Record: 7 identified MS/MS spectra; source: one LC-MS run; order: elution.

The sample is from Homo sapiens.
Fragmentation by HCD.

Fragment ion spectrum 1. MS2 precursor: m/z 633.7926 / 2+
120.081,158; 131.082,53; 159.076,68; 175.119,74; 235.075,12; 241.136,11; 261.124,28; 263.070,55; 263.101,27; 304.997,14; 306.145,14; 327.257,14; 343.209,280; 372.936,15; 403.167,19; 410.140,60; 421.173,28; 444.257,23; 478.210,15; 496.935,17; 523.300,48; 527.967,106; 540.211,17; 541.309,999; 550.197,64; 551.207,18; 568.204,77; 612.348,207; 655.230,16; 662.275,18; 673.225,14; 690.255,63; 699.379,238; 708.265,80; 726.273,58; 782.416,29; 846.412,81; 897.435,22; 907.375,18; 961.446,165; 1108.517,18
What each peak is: immonium F (120.081), a2 (131.082), b2 (159.076), y1 (175.119), int(M[Oxidation]S) (235.075), int(DM[Oxidation]) (263.070), int(FD) (263.101), b3 (306.145), y3 (343.209), b4-H2O (403.167), int(FDM[Oxidation]) (410.140), b4 (421.173), y4 (444.257), y5-H2O (523.300), a5 (540.211), y5 (541.309), b5-H2O (550.197), b5 (568.204), y6 (612.348), b7-CH4SO (662.275), y7 (699.379), b7-H2O (708.265), b7 (726.273), y8-CH4SO (782.416), y8 (846.412), y9 (961.446), y10 (1108.517)
Possible identities:
1. SAFDM[Oxidation]SAPTPAR | 0.99
Intensity explained: 89%

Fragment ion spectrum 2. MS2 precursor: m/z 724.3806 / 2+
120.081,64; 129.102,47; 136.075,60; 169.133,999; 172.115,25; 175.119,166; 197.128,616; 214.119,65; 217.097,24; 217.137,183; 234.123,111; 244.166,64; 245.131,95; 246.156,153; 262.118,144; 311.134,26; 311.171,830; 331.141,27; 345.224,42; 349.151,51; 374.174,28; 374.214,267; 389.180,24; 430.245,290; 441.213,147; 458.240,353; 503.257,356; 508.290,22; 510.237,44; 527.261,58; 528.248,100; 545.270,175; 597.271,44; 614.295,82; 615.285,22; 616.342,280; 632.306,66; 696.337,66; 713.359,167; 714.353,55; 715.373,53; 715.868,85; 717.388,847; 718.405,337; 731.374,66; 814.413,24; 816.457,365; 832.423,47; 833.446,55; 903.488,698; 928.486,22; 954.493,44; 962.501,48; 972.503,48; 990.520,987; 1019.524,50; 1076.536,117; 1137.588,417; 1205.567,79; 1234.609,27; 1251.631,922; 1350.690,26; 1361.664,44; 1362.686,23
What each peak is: immonium F (120.081), a2 (169.133), y1 (175.119), b2 (197.128), int(VN) (214.119), int(NF-CO) (234.123), y2 (246.156), int(NF) (262.118), b3 (311.171), int(NFS-H2O) (331.141), int(NFS) (349.151), y3 (374.214), a4 (430.245), b4-NH3 (441.213), b4 (458.240), y4 (503.257), b5-H2O (527.261), b5-NH3 (528.248), b5 (545.270), b6-H2O (614.295), y5 (616.342), b6 (632.306), b7-H2O (713.359), precursor-H2O^2 (715.373), precursor-NH3^2 (715.868), y6 (717.388), b7 (731.374), b8-H2O (814.413), y7 (816.457), b8 (832.423), y8 (903.488), y9-H2O (972.503), y9 (990.520), y10 (1137.588), y11-NH3 (1234.609), y11 (1251.631), y12 (1350.690)
Possible identities:
1. PVNFSSVTLEQAR | 0.99
Intensity explained: 86%

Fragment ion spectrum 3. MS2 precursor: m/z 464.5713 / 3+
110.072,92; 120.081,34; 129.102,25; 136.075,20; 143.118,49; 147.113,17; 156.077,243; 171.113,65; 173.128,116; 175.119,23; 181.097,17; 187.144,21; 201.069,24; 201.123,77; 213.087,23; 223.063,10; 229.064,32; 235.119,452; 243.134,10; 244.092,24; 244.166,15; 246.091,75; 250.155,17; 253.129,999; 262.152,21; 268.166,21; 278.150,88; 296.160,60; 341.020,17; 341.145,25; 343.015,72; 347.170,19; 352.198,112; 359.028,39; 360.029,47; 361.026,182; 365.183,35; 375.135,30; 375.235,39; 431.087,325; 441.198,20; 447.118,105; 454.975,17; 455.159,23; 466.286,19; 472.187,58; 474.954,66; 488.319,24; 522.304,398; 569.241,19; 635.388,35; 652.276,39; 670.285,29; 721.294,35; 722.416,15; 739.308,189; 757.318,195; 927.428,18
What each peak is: immonium H (110.072), int(LG-CO) (143.118), y1 (156.077), int(LG) (171.113), int(SL-CO) (173.128), int(SL) (201.123), b2-NH3 (229.064), y2-H2O (235.119), int(NE) (244.092), b2 (246.091), y2 (253.129), int(PPT-H2O) (278.150), int(PPT) (296.160), int(NEP) (341.145), y3 (352.198), b3 (375.135), b4-NH3 (455.159), b4 (472.187), y5 (522.304), b5 (569.241), y6 (635.388), b6-H2O (652.276), b6 (670.285), y7 (722.416), b7-H2O (739.308), b7 (757.318), b9 (927.428)
Possible identities:
1. MNEPPTSLGLVPH | 0.99
Intensity explained: 72%

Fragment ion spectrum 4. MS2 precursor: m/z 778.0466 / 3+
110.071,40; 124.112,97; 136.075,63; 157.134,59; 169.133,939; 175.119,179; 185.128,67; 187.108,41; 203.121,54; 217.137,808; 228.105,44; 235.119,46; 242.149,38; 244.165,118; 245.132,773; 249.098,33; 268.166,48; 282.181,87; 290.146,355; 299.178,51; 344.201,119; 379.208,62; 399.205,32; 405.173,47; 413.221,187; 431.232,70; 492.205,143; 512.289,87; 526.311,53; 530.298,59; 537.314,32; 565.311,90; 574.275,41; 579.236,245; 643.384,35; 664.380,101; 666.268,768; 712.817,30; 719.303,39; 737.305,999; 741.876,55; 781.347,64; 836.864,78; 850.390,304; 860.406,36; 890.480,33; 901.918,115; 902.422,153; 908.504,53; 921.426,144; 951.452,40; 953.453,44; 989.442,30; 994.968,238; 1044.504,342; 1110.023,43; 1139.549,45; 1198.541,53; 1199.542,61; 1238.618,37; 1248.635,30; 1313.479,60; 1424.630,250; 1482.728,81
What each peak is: immonium H (110.071), immonium Y (136.075), int(AI-CO) (157.134), y1 (175.119), int(AI) (185.128), int(VS) (187.108), a2 (217.137), int(HP) (235.119), int(LQ) (242.149), b2 (245.132), y2 (290.146), b3 (344.201), int(LQH) (379.208), y3 (405.173), b4-H2O (413.221), b4 (431.232), y4 (492.205), b5-H2O (512.289), b5 (530.298), y5 (579.236), b6 (643.384), y6 (666.268), y14^2 (712.817), y7 (737.305), b14^2 (741.876), y15^2 (781.347), y16-NH3^2 (836.864), y8 (850.390), y17^2 (901.918), y17^2+i (902.422), b8 (908.504), y9 (921.426), y18^2 (951.452), y19^2 (994.968), y20^2 (1044.504), y21^2 (1110.023), y12 (1198.541), y12+i (1199.542), b12 (1248.635), y14 (1424.630), b14 (1482.728)
Possible identities:
1. LMVSVLQHPEGGYAIASSSDDR | 0.99
Intensity explained: 78%

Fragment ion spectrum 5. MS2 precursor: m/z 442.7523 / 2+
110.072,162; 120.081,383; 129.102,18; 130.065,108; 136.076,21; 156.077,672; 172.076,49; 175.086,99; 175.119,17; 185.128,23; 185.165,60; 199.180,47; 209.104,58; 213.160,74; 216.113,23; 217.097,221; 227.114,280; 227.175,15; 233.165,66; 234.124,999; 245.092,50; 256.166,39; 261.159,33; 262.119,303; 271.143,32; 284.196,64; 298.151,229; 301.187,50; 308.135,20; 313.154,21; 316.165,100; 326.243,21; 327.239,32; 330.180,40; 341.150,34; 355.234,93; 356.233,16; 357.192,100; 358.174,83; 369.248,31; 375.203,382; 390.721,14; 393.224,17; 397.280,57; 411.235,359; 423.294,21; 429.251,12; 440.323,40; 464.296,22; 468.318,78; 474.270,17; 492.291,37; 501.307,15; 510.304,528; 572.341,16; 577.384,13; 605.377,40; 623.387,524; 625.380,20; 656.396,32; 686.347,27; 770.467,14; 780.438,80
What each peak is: immonium H (110.072), immonium F (120.081), y1 (156.077), int(LA) (185.128), int(LV-CO) (185.165), y2-H2O (209.104), int(LV) (213.160), y2 (227.114), int(FL-CO) (233.165), a2 (234.124), b2-NH3 (245.092), int(LAA) (256.166), int(FL) (261.159), b2 (262.119), int(VLA) (284.196), y3 (298.151), int(LVL) (326.243), int(VLAA) (355.234), b3-H2O (357.192), b3-NH3 (358.174), b3 (375.203), y4-H2O (393.224), int(LVLA) (397.280), y4 (411.235), b4 (474.270), y5 (510.304), y6 (623.387)
Possible identities:
1. NFLVLAAH | 0.99
Intensity explained: 79%

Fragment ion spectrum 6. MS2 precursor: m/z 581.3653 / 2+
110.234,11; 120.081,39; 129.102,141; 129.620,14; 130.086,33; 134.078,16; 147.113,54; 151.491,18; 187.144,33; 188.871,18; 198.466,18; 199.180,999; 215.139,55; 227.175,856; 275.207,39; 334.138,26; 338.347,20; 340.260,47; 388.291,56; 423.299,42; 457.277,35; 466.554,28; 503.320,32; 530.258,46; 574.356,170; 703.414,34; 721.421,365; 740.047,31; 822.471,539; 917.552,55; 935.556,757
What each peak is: immonium F (120.081), y1-H2O (129.102), y1-NH3 (130.086), y1 (147.113), int(LT-CO) (187.144), a2 (199.180), int(LT) (215.139), b2 (227.175), y2 (275.207), int(FAD) (334.138), b3 (340.260), y3 (388.291), b4-H2O (423.299), y4 (503.320), y5 (574.356), y6-H2O (703.414), y6 (721.421), y7 (822.471), y8-H2O (917.552), y8 (935.556)
Possible identities:
1. LLLTFADLKK | 0.99
Intensity explained: 94%

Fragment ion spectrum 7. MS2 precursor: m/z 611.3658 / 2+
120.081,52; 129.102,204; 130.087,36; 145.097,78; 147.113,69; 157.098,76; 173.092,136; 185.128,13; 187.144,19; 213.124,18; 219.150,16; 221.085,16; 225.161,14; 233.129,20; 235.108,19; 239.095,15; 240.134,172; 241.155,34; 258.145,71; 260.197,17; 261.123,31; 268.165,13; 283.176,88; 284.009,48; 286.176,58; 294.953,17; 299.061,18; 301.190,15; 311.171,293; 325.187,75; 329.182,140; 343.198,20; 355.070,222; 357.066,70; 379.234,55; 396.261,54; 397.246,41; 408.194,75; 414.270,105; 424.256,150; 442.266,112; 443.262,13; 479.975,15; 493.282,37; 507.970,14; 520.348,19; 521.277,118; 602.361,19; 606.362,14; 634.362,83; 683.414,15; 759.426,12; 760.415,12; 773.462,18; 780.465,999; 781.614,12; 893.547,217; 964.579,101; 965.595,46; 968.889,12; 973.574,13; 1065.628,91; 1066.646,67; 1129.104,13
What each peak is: immonium F (120.081), a2 (129.102), y1-NH3 (130.087), int(TA-CO) (145.097), y1 (147.113), b2 (157.098), int(TA) (173.092), int(AL) (185.128), int(PY-CO) (233.129), b3-H2O (240.134), b3 (258.145), y2 (260.197), int(PY) (261.123), int(TAL-H2O) (268.165), int(TAL) (286.176), a4 (301.190), b4-H2O (311.171), b4 (329.182), int(PYF) (408.194), a5 (414.270), b5-H2O (424.256), b5 (442.266), y4 (520.348), int(LPYF) (521.277), precursor-H2O^2 (602.361), int(PYFLI) (634.362), y5 (683.414), y6 (780.465), y7 (893.547), y8 (964.579), y9 (1065.628)
Possible identities:
1. GVTALPYFLIK | 0.99
Intensity explained: 76%